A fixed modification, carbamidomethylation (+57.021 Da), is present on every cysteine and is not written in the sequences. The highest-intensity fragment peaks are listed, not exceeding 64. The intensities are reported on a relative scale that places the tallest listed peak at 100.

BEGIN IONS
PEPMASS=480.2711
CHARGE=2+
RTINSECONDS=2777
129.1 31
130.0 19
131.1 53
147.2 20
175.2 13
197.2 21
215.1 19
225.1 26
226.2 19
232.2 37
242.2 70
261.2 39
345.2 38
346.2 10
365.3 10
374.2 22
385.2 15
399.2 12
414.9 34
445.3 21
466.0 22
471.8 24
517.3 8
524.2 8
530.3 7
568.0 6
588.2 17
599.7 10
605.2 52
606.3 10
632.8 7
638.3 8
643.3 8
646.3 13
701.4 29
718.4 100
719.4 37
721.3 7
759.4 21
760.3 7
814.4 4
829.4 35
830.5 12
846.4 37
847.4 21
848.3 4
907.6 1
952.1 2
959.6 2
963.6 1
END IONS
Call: IQICAINK
Estimated probability: 99%
Modifications: only the fixed ones
Elemental formula: C41H74N12O12S
Calculated monoisotopic mass: 958.5270 Da
Error: +0.7 ppm
Intensity explained: 55%
Bonds covered: 7 of 7
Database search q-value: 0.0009
Protein match: Titin isoform X1 (ttn.1, A0AC58GHJ4)
Position in protein: 18337-18344
Organism: Danio rerio
Measured neutral mass: 958.528 Da
Ions assigned: y1-H2O = 129.1, y1 = 147.2, b2-NH3 = 225.1, b2 = 242.2, y2 = 261.2, y3 = 374.2, y4 = 445.3, y5-NH3 = 588.2, y5 = 605.2, y5 isotope = 606.3, y6-NH3 = 701.4, y6 = 718.4, y6 isotope = 719.4, y7-NH3 = 829.4, y7-NH3 isotope = 830.5, y7 = 846.4, y7 isotope = 847.4

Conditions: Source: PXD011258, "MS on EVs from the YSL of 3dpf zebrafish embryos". The sample material stems from Danio rerio. The digestion used trypsin. Instrument: LTQ Orbitrap, HCD. The fragment scans are low resolution (about ±0.5 m/z).